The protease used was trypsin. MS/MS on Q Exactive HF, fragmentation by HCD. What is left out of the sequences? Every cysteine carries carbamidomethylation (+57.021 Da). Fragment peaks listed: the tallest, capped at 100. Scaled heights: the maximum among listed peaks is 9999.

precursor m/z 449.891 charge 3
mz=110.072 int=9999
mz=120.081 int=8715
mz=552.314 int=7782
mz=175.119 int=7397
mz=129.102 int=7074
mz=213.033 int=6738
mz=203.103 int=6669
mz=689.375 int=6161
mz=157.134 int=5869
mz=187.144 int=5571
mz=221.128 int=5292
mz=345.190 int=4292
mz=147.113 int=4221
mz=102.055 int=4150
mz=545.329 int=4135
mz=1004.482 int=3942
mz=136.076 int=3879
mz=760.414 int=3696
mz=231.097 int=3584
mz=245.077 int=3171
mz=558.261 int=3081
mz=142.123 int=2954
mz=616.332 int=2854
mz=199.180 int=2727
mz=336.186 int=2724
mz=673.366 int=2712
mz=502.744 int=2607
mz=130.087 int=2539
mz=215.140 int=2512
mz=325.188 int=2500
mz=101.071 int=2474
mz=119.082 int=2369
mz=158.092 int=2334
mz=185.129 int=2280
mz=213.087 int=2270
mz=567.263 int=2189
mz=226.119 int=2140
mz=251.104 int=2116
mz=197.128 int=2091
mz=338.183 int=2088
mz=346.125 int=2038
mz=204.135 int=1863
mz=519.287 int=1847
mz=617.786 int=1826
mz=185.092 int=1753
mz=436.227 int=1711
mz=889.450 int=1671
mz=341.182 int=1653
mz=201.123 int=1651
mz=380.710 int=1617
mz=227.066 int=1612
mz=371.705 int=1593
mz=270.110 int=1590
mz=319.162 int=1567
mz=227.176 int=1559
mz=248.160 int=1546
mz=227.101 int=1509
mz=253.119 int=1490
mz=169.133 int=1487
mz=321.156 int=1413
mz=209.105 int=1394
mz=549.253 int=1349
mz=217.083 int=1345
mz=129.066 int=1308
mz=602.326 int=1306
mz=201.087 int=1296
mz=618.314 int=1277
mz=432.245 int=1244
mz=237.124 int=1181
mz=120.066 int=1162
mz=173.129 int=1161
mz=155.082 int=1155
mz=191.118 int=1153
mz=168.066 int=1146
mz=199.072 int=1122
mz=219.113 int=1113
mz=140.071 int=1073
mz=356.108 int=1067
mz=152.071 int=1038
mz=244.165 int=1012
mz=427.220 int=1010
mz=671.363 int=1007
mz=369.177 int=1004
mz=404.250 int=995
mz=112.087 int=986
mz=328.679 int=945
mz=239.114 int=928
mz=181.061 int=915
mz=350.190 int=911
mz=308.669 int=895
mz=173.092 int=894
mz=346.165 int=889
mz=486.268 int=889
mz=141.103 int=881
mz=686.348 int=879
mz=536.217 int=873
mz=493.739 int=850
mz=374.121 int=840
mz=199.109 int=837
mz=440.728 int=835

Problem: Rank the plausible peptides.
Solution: ITEDEAHTLYR - 99%

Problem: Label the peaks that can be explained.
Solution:
175.12: y1 +R
338.18: y2 +Y
552.31: y4 +TL
689.38: y5 +H
345.19: y5^2
760.41: y6 +A
380.71: y6^2
889.45: y7 +E
1004.48: y8 +D
502.74: y8^2
567.26: y9^2 +E
617.79: y10^2 +T
215.14: b2 +IT
158.09: y1-NH3
321.16: y2-NH3
671.36: y5-H2O
336.19: y5-H2O^2
371.71: y6-H2O^2
436.23: y7-H2O^2
493.74: y8-H2O^2
558.26: y9-H2O^2
197.13: b2-H2O
187.14: a2
346.13: TED internal
356.11: EDE-H2O internal
374.12: EDE internal
102.06: imm. E
110.07: imm. H
112.09: imm. R-NH3
136.08: imm. Y

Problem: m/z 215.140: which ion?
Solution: That's b2 at m/z 215.140, in other words the first 2 residues (IT), charge 1+.

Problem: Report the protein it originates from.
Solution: CCHC-type domain-containing protein (CELE_F07E5.5, P91223, Caenorhabditis elegans), residues 148 to 158.

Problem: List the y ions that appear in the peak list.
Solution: y1, y2, y4, y5, y6, y7, y8, y9 and y10.

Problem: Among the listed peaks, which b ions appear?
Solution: b2.